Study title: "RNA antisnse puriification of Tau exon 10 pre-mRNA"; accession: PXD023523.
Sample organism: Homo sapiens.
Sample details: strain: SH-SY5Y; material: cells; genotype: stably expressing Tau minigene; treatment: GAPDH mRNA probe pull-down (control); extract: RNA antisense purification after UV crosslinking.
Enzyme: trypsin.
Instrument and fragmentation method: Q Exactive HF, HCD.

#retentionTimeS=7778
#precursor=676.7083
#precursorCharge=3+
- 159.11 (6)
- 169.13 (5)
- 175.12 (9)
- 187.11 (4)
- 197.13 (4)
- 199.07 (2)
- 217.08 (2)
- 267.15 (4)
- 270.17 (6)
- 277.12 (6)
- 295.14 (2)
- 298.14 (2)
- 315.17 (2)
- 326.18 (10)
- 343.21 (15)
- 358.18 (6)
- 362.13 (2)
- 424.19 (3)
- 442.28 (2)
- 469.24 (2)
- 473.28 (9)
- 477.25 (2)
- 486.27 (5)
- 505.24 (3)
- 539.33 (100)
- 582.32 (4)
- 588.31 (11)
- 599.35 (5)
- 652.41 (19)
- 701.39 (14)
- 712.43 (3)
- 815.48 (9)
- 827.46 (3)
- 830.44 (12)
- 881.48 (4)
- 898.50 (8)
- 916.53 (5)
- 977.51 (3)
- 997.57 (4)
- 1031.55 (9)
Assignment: SVQK[Carbamyl]LLDAVDTYIPVPAR, probability 90%
Formula: C91H150N24O28 | Precursor mass error: -1.0 ppm | Explained intensity: 76% | Cleavages seen: 15 of 17 | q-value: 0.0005 | Source protein: Elongation factor Tu, mitochondrial (TUFM, P49411) | Position in protein: 238-255 | Species: Homo sapiens | Neutral mass: 2027.103 Da
Peak labels:
* 175.12 = y1+
* 343.21 = y3+
* 442.28 = y4+
* 539.33 = y5+
* 270.17 = y5++
* 652.41 = y6+
* 815.48 = y7+
* 916.53 = y8+
* 1031.55 = y9+
* 187.11 = b2+
* 315.17 = b3+
* 486.27 = b4+
* 599.35 = b5+
* 712.43 = b6+
* 827.46 = b7+
* 898.50 = b8+
* 997.57 = b9+
* 326.18 = y3-NH3+
* 298.14 = b3-NH3+
* 469.24 = b4-NH3+
* 582.32 = b5-NH3+
* 881.48 = b8-NH3+
* 159.11 = a2+
* 169.13 = internal PV-CO
* 197.13 = internal PV
* 199.07 = internal DT-H2O
* 217.08 = internal DT